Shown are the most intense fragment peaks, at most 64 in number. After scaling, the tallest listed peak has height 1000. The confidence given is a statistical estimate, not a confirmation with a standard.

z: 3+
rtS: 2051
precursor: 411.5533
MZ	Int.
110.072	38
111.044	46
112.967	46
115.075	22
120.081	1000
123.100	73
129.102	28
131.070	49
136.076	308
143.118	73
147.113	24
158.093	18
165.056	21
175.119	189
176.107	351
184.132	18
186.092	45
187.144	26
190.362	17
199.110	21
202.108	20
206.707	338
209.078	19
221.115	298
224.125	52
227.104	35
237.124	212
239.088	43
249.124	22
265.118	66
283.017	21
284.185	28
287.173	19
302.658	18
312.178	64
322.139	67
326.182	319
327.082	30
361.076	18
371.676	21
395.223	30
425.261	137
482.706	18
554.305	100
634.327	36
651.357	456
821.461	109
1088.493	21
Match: FTYGLPELHR
ID confidence: secure
Other possibilities: -
Modifications: none
Chemical formula: C58H85N15O15
Calculated monoisotopic mass: 1231.6350 Da
Matched intensity: 64%
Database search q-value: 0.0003
From protein: Putative [LysW]-L-2-aminoadipate/[LysW]-L-glutamate phosphate reductase (lysY, Q8U0B6)
Protein positions: 119-128
Neutral mass: 1231.638 Da
Fragment annotation: 175.119 is y1, 312.178 is y2, 425.261 is y3, 554.305 is y4, 651.357 is y5, 326.182 is y5 2+, 821.461 is y7, 249.124 is b2, 158.093 is y1-NH3, 634.327 is y5-NH3, 199.110 is int PE-CO, 227.104 is int PE, 237.124 is int TY-CO, 265.118 is int TY, 322.139 is int TYG, 110.072 is imm H, 120.081 is imm F, 136.076 is imm Y

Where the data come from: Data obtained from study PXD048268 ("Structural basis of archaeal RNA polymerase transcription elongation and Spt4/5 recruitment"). The sample is from Pyrococcus furiosus. Sample details: strain: HisOnly; material: His-tag affinity eluate from cell lysate; genotype: plasmid expressing 6xHis-tag only; treatment: pulldown bait: His-tag only (control); time: 12 hours growth; medium: half-strength SME with yeast extract, peptone, pyruvate; setting: 95 °C, anaerobic. Peptides were generated by digestion with trypsin. The instrument in this experiment was Q Exactive HF.